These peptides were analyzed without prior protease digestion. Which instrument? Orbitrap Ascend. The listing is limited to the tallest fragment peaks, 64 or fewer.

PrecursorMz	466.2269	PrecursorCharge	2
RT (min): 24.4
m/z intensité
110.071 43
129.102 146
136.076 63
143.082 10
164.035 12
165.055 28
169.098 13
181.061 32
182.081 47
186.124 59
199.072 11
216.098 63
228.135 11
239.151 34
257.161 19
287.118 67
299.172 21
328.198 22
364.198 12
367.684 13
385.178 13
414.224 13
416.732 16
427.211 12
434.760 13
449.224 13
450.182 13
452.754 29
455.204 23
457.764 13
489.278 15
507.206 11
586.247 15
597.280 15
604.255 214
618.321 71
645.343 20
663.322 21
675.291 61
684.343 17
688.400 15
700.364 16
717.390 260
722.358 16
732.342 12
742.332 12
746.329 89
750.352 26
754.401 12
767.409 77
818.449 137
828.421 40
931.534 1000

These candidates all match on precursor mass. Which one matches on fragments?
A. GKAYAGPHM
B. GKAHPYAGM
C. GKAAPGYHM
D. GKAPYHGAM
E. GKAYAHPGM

Option C. Ion matches (b and y): 6 for A, 4 for B, 10 for C, 4 for D and 4 for E.

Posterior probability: 0.99
Peak annotations: 110.071 is imm. H | 136.076 is imm. Y | 169.098 is b2-NH3 | 186.124 is b2 | 239.151 is b3-H2O | 257.161 is b3 | 287.118 is y2 | 328.198 is b4 | 450.182 is y3 | 455.204 is int PGYH | 507.206 is y4 | 604.255 is y5 | 645.343 is b7 | 675.291 is y6 | 746.329 is y7